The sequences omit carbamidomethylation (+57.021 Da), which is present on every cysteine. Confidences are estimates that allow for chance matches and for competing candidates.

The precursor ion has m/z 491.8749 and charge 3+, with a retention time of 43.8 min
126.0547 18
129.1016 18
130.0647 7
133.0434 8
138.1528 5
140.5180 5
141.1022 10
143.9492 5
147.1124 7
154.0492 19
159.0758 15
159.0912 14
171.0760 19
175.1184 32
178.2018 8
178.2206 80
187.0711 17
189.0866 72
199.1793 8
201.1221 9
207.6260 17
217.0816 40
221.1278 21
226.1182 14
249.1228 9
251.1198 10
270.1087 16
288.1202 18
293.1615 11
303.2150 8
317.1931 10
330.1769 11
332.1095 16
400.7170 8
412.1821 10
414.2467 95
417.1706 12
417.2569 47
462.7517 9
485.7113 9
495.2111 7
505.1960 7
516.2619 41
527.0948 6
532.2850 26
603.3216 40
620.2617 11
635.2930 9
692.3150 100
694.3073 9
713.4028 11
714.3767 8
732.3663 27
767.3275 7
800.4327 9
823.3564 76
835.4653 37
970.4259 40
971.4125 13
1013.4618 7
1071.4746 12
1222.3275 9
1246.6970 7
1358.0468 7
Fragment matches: 175.12 (y1 +R), 417.26 (y2 +K[+114.0429]), 532.29 (y3 +D), 692.32 (y4 +C), 823.36 (y5 +M), 412.18 (y5(2+)), 970.43 (y6 +F), 485.71 (y6(2+)), 1071.47 (y7 +T), 217.08 (b2 +SE), 332.11 (b3 +D), 620.26 (y9-H2O(2+)), 189.09 (a2), 270.11 (int. DAT-H2O), 288.12 (int. DAT), 133.04 (immonium C(cam))
First choice: SEDATFMCDK[+114.0429]R
P(correct): 99%
Could also be: n/a
Precursor error: +0.3 ppm
Share of listed intensity explained: 41%
Bond coverage: 9 of 10
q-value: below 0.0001
Protein: Transcriptional repressor NF-X1 (NFX1, Q12986)
Position in protein: 677-687
Organism: Homo sapiens

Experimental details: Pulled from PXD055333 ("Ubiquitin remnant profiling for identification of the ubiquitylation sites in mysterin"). The sample was obtained from Homo sapiens. Sample conditions: strain: HEK293T; material: cells; genotype: mysterin RING finger mutant (H4014N) overexpression; extract: K-ε-GG ubiquitin remnant peptide enrichment. Proteins were proteolysed with trypsin. MS/MS on Orbitrap Fusion Lumos, fragmentation by HCD.